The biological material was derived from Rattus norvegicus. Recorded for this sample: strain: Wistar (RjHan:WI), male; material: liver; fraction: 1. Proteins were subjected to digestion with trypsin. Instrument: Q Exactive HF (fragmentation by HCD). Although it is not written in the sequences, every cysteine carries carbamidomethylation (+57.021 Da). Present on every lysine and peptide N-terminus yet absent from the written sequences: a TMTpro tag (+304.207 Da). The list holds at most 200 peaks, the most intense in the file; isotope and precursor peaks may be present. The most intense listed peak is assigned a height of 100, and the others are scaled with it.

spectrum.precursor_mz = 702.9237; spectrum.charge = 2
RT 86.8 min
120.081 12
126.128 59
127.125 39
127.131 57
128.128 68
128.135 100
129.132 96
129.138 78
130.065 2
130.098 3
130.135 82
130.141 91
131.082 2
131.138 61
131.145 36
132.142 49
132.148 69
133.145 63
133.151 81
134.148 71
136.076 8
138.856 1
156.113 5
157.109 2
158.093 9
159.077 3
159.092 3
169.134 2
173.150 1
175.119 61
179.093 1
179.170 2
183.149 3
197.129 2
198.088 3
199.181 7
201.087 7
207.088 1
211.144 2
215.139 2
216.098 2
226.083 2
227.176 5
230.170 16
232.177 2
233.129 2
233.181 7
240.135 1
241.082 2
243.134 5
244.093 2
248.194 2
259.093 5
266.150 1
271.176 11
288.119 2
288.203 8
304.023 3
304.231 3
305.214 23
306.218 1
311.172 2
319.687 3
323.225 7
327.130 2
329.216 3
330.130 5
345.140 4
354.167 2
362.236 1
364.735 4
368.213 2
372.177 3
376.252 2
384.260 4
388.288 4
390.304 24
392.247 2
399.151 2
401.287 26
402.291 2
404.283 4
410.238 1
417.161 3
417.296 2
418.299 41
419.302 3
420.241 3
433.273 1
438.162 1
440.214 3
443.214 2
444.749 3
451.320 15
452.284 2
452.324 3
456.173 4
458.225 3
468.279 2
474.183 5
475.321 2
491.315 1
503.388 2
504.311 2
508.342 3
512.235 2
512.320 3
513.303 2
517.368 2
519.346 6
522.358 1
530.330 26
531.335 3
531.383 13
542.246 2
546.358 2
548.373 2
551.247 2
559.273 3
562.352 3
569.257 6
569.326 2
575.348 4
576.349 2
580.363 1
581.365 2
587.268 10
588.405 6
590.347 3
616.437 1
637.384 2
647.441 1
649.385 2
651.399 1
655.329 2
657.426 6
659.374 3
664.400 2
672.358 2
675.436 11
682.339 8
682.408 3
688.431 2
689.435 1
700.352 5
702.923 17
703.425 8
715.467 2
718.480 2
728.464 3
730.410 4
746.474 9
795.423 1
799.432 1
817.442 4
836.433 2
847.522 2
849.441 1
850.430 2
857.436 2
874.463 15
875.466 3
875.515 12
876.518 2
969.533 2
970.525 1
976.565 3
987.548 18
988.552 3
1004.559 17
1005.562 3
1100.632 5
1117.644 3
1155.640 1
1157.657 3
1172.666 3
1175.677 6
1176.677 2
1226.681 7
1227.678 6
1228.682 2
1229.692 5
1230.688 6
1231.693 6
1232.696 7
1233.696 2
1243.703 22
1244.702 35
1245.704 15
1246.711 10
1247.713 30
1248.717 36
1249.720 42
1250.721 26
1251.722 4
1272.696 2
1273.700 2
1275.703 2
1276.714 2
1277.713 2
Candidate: LIGSAEELIR
Confidence: 99%
Calculated mass: 1403.8309 Da
Cleavages seen: 9 of 9
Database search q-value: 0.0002
Protein match: DnaJ homolog subfamily C member 3 (Dnajc3, Q9R0T3)
Position in protein: 271-280
Neutral mass: 1403.833 Da
Order not shown by the fragments: none
Assigned peaks: 175.119 y1+ +R, 288.203 y2+ +I, 401.287 y3+ +L, 530.330 y4+ +E, 659.374 y5+ +E, 730.410 y6+ +A, 817.442 y7+ +S, 874.463 y8+ +G, 987.548 y9+ +I, 418.299 b1+ +L, 531.383 b2+ +I, 588.405 b3+ +G, 675.436 b4+ +S, 746.474 b5+ +A, 875.515 b6+ +E, 1004.559 b7+ +E, 1117.644 b8+ +L, 157.109 y1-H2O+, 158.093 y1-NH3+, 271.176 y2-NH3+, 384.260 y3-NH3+, 512.320 y4-H2O+, 513.303 y4-NH3+, 799.432 y7-H2O+, 857.436 y8-NH3+, 969.533 y9-H2O+, 657.426 b4-H2O+, 728.464 b5-H2O+, 390.304 a1+, 503.388 a2+, 647.441 a4+, 718.480 a5+, 847.522 a6+, 976.565 a7+, 702.923 precursor++, 131.082 internal SA-CO, 159.077 internal SA, 198.088 internal GSA-H2O, 199.181 internal LI-CO, 201.087 internal AE, 215.139 internal EL-CO, 216.098 internal GSA, 227.176 internal LI, 241.082 internal EE-H2O, 243.134 internal EL, 259.093 internal EE, 288.119 internal SAE, 330.130 internal AEE, 345.140 internal GSAE, 354.167 internal EEL-H2O, 372.177 internal EEL, 417.161 internal SAEE, 443.214 internal AEEL, 305.214 whole tag, 126.128 reporter, 127.125 reporter, 127.131 reporter, 128.128 reporter, 128.135 reporter, 129.132 reporter, 129.138 reporter, 130.135 reporter, 130.141 reporter, 131.138 reporter, 131.145 reporter, 132.142 reporter, 132.148 reporter, 133.145 reporter, 133.151 reporter, 134.148 reporter, 306.218 whole tag iso1, 402.291 y3+ iso1, 419.302 b1+ iso1, 531.335 y4+ iso1, 703.425 precursor++ iso1, 875.466 y8+ iso1, 876.518 b6+ iso1, 988.552 y9+ iso1, 1005.562 b7+ iso1